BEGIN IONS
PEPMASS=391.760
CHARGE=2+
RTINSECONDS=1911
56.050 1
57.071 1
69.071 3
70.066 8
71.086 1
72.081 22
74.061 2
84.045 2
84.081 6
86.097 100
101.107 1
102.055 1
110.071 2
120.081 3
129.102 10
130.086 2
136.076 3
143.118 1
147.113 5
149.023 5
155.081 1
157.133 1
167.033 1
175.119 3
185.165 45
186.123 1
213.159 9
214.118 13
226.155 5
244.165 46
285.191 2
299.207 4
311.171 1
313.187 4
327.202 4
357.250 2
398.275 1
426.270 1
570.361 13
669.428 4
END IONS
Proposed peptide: IVGGVIPK
Confidence: 99%
Modified residues: none; Molecular formula: C37H67N9O9; Calculated monoisotopic mass: 781.5062 Da; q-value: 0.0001; Species: Moorella thermoacetica; Measured neutral mass: 781.505 Da
Labelled peaks: imm L/I = 86.10 | y2 = 244.17 | a2 = 185.17 | imm V = 72.08 | y6 = 570.36 | int(VGG) = 214.12 | y1-H2O = 129.10 | b2 = 213.16 | imm P = 70.07 | imm K-NH3 = 84.08 | y2-H2O = 226.16 | y1 = 147.11 | b4 = 327.20 | a4 = 299.21 | y7 = 669.43 | int(VGGV) = 313.19 | y3 = 357.25 | y1-NH3 = 130.09 | a5 = 398.28 | b5 = 426.27 | imm K = 101.11

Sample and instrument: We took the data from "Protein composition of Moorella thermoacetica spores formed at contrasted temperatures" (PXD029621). The sample material stems from Moorella thermoacetica ATCC 39073. Protein digestion was performed with trypsin. Acquired on Exactive Plus with HCD.